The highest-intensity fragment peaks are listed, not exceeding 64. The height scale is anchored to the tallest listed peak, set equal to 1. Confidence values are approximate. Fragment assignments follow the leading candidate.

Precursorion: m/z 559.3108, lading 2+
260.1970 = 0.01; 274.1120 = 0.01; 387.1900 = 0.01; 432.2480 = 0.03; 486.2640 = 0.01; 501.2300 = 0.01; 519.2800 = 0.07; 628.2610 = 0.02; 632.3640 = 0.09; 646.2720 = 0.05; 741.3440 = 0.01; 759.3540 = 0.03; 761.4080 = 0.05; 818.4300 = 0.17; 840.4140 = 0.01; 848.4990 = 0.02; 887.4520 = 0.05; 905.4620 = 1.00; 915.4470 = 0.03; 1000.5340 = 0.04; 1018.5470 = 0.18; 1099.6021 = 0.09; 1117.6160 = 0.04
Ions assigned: 260.1970: y2+ +LK | 432.2480: y4+ +GD | 519.2800: y5+ +S | 632.3640: y6+ +L | 761.4080: y7+ +E | 818.4300: y8+ +G | 905.4620: y9+ +S | 1018.5470: y10+ +L | 887.4520: y9-H2O+ | 1000.5340: y10-H2O+ | 840.4140: b9-H2O+ | 1117.6160: precursor+ | 387.1900: internal-LSGE
Rank 1: VLSGELSGDLK
Match probability: 99%
Mods: none
Formula: C48H84N12O18
Calculated monoisotopic mass: 1116.6027 Da
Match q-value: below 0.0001
Order not fixed by the main ion series: G8-D9, L10-K11

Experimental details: The sample under study is from Phytophthora nicotianae. Experimental condition: material: zoospore flagella membrane fraction; time: zoospore stage; medium: V8 liquid medium, then 2% water agar for 7 days, zoospores released in water; extract: membrane-enriched (Mem-PER), SDS-PAGE gel band in-gel tryptic digest. For digestion, trypsin was used. The mass spectrometer used for acquisition was timsTOF Pro.